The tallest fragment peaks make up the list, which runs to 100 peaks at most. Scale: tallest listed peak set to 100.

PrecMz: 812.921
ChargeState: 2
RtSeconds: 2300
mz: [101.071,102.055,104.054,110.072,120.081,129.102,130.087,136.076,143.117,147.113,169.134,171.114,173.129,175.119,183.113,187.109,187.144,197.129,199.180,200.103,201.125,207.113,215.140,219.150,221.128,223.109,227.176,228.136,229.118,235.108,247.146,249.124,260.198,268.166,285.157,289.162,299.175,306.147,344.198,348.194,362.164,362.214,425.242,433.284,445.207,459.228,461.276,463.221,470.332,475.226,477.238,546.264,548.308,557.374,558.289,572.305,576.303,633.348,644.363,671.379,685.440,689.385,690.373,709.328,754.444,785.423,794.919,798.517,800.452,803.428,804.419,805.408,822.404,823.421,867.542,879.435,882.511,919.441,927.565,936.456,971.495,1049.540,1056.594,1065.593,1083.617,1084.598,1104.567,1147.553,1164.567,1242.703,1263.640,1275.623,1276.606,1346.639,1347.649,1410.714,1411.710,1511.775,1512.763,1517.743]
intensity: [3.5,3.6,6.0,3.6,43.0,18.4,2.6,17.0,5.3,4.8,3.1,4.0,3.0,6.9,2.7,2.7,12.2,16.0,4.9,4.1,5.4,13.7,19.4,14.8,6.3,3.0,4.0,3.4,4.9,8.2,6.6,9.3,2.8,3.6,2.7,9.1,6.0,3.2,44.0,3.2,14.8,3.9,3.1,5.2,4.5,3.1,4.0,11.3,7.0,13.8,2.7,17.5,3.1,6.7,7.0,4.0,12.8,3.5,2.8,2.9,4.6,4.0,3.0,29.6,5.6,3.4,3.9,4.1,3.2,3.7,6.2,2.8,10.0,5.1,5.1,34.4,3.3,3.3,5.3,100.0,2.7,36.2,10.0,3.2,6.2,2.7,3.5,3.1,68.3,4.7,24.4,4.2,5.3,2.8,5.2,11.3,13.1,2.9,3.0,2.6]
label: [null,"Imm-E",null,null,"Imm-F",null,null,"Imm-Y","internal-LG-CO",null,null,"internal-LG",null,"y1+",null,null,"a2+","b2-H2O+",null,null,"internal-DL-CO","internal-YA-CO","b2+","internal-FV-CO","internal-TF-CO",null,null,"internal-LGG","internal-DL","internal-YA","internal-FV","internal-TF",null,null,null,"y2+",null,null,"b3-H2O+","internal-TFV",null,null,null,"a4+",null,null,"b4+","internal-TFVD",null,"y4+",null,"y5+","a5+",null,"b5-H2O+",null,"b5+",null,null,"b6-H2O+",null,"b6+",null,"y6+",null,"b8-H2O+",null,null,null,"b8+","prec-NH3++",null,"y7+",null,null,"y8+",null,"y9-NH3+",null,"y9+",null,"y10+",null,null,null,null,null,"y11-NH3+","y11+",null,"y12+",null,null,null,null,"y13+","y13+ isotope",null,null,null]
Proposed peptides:
  ITFVDLGGLYAGENR - weak
  LTFVDLGGLYAGENR - weak
Neutral mass: 1623.827 Da

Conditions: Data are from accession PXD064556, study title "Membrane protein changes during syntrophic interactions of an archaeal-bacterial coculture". The study's record names Nitratidesulfovibrio vulgaris str. Hildenborough and Methanococcus maripaludis S2. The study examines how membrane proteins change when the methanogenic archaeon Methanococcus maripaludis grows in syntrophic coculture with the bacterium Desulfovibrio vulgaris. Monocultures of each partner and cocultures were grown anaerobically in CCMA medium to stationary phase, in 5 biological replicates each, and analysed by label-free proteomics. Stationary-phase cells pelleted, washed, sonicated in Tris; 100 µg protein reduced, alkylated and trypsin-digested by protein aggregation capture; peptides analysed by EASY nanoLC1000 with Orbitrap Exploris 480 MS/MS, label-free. Experimental condition: treatment: monoculture; material: whole cells; medium: CCMA medium, anaerobic, 37 °C; time: stationary phase. Proteolysis was carried out with trypsin. Acquisition: HCD on Orbitrap Exploris 480.